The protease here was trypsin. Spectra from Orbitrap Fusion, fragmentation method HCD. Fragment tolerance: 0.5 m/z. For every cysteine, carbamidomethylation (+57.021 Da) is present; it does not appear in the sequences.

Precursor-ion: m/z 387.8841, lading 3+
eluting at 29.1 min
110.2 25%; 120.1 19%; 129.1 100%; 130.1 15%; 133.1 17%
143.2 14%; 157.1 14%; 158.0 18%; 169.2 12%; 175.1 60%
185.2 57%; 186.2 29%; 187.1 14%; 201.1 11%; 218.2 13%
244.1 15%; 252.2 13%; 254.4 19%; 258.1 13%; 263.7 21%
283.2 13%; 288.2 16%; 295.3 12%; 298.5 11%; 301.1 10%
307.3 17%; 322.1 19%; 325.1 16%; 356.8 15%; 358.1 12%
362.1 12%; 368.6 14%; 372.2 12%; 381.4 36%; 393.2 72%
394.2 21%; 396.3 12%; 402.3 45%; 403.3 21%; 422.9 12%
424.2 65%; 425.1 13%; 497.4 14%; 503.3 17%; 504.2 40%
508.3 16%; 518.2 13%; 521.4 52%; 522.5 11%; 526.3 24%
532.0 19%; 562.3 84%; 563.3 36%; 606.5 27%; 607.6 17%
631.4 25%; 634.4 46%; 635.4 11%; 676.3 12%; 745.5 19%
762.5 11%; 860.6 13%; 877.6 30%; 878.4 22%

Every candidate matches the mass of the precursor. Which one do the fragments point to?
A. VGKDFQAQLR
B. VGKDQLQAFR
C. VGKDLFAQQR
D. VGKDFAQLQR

Answer: B

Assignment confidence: confident, 99%
Annotation: imm. F = 120.1, a2 = 129.1, b3^2 = 143.2, b2 = 157.1, y1-17 = 158.0, y1 = 175.1, y2 = 322.1, y3 = 393.2, y3 isotope = 394.2, y8^2 or y4-18 = 503.3, y4 = 521.4, y4 isotope = 522.5, y9^2 = 532.0, y5 = 634.4, y5 isotope = 635.4, y6 = 762.5, y7 = 877.6